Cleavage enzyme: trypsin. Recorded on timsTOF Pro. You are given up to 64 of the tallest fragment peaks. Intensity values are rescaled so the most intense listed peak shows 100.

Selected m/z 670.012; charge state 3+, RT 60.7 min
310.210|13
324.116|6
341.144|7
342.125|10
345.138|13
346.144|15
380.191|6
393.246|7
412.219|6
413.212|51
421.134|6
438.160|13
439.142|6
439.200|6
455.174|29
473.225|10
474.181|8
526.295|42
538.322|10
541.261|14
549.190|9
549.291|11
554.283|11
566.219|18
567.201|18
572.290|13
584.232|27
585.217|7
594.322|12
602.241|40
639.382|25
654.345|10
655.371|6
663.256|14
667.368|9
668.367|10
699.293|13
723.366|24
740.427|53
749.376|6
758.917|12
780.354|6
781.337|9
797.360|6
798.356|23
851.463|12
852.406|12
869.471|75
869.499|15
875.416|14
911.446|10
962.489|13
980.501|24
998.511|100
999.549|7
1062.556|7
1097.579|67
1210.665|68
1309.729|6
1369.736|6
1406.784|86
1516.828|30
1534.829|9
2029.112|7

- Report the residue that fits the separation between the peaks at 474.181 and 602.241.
  The gap amounts to 128.060; the matching residue is glutamine (Q) at residue mass 128.059.

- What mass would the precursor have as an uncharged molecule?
  Subtract 1.00728 from the m/z and multiply the result by 3: 2007.014 Da.

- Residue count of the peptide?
  A total of 17 residues.

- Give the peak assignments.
  310.210: int PVL | 341.144: b3-H2O | 342.125: b3-NH3 | 345.138: int QTD | 380.191: int IHE | 413.212: y3 | 473.225: int EETI | 474.181: b4 | 526.295: y4 | 538.322: int PVLVE | 549.291: y9++ | 584.232: b5-H2O | 585.217: b5-NH3 | 602.241: b5 | 639.382: y5 | 655.371: y11++ | 667.368: int PVLVEE | 699.293: b6 | 740.427: y6 | 758.917: y13-H2O++ | 780.354: b7-H2O | 781.337: b7-NH3 | 798.356: b7 | 851.463: y7-H2O | 869.471: y7 | 911.446: b8 | 980.501: y8-H2O | 998.511: y8 | 1097.579: y9 | 1210.665: y10 | 1309.729: y11 | 1406.784: y12 | 1516.828: y13-H2O | 1534.829: y13

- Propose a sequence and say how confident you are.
  EQTDQPVLVEETIIHEK (confidence 0.99)

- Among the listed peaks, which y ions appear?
  y3, y4, y5, y6, y7, y8, y9, y10, y11, y12 and y13.

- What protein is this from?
  trypsin (A0A8C2J0K8, Cyprinus carpio), residues 438 to 454 (shared; other genes: 5).